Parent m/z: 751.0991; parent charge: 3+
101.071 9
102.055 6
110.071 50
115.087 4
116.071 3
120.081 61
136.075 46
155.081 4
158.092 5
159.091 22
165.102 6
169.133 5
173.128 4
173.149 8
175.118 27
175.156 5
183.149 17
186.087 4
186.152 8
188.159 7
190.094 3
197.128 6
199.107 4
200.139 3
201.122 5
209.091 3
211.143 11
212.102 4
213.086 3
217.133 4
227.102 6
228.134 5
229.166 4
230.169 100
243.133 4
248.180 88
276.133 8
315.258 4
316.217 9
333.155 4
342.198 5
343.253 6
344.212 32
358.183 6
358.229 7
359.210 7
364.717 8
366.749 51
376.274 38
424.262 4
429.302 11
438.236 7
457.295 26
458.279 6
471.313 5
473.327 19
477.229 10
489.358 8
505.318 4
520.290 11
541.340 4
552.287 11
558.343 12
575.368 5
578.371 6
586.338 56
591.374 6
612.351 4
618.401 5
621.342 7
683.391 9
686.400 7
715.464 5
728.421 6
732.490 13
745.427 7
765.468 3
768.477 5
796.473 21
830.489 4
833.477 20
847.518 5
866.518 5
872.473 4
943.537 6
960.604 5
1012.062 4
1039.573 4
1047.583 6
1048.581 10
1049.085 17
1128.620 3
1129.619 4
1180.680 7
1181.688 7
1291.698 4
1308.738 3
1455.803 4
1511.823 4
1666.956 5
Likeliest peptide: (+229.16)-NLEPIFQGYIDSLK(+229.16)R, very strong, 99%
Modifications: a TMT 6/10/11-plex tag on the N-terminus and a TMT 6/10/11-plex tag on K14
Theoretical neutral mass: 2250.2778 Da
Mass error: -1.0 ppm
Explained intensity: 50%
Protein match: Keratin, type II cytoskeletal 2 epidermal (KRT2, P35908)
Termini: one end was not made by the enzyme
Order not fixed by the main ion series: S12-K14
Fragment matches:
175.118: y1 +R
732.490: y4 +SLK(+229.16)
366.749: y4++
847.518: y5 +D
424.262: y5++
960.604: y6 +I
1180.680: y8 +GY
1308.738: y9 +Q
1455.803: y10 +F
833.477: y12++ +PI
344.212: b1 +(+229.16)-N
457.295: b2 +L
586.338: b3 +E
683.391: b4 +P
796.473: b5 +I
943.537: b6 +F
1128.620: b8 +QG
158.092: y1-NH3
715.464: y4-NH3
830.489: y5-NH3
316.217: a1
429.302: a2
558.343: a3
768.477: a5
745.427: parent-NH3+++
333.155: int FQG
101.071: imm Q
102.055: imm E
120.081: imm F
136.075: imm Y
230.169: cleaved tag
1129.619: b8 iso1
1181.688: y8 iso1

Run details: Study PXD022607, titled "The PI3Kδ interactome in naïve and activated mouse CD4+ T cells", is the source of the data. Origin (species): Mus musculus. The sample: material: CD4+ T cell blasts; extract: streptavidin affinity purification; mixed: p110δ-AviTag vs control pull-down, unstimulated vs TCR-stimulated. Peptides were generated by digestion with trypsin. The measurements used Q Exactive Plus as the mass spectrometer and HCD for fragmentation.